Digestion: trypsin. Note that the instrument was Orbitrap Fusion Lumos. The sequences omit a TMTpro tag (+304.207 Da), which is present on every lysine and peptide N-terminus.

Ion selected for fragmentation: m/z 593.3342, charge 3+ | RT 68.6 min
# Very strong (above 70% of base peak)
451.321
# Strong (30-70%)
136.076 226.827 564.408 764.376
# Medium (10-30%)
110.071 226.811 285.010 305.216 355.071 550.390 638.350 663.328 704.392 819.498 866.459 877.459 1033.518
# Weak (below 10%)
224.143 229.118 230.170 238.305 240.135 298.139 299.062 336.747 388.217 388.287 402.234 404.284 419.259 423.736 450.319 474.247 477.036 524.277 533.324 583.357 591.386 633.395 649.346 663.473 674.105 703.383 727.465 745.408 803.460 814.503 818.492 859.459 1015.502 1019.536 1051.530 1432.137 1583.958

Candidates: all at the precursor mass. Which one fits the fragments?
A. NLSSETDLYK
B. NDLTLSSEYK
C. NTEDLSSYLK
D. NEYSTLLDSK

Answer: C
The number of matched b and y ions is 4 for A, 2 for B, 9 for C and 2 for D.

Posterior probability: 0.99
Annotated peaks: 451.321 [y(1)]; 764.376 [b(4)]; 564.408 [y(2)]; 136.076 [immonium Y]; 1033.518 [b(7)-H2O]; 305.216 [whole tag]; 877.459 [b(5)]; 649.346 [b(3)]; 419.259 [b(1)]; 727.465 [y(3)]; 1051.530 [b(7)]; 814.503 [y(4)]; 859.459 [b(5)-H2O]; 229.118 [internal DL]